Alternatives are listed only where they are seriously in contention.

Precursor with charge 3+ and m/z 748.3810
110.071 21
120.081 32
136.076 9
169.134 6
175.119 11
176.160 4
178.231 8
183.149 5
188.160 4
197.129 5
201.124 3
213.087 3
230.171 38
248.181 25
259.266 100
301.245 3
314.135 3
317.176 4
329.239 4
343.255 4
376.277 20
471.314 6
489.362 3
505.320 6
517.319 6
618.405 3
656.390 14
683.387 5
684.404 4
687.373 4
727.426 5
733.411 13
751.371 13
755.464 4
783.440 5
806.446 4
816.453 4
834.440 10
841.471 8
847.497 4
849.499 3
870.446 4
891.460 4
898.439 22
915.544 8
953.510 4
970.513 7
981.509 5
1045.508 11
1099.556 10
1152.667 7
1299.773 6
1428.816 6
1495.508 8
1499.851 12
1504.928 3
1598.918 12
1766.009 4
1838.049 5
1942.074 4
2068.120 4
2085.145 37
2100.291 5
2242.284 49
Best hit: [TMT6plex]-VM[Oxidation]SMGFFVEENAPVVWR
Confidence in the match: low, 60%
Not ruled out: [TMT6plex]-VMSM[Oxidation]GFFVEENAPVVWR [low, 40%]
Species: Bacillus subtilis; Observed mass: 2242.121 Da
Identified fragments for the leading candidate: 175.119 (y1); 656.390 (y5); 727.426 (y6); 841.471 (y7); 970.513 (y8); 1099.556 (y9); 329.239 (b1); 751.371 (b5); 898.439 (b6); 1045.508 (b7); 687.373 (b5-CH4SO); 834.440 (b6-CH4SO); 981.509 (b7-CH4SO); 301.245 (a1); 870.446 (a6); 120.081 (imm. F); 230.171 (cleaved tag)

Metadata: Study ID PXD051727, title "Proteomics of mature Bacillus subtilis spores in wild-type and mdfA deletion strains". Derived from Bacillus subtilis PY79. Conditions of this sample: strain: PY79; material: mature spores; extract: high pH reversed-phase peptide fraction; fraction: 6. The proteins had been digested by trypsin. Measurements were performed with Orbitrap Fusion as the instrument.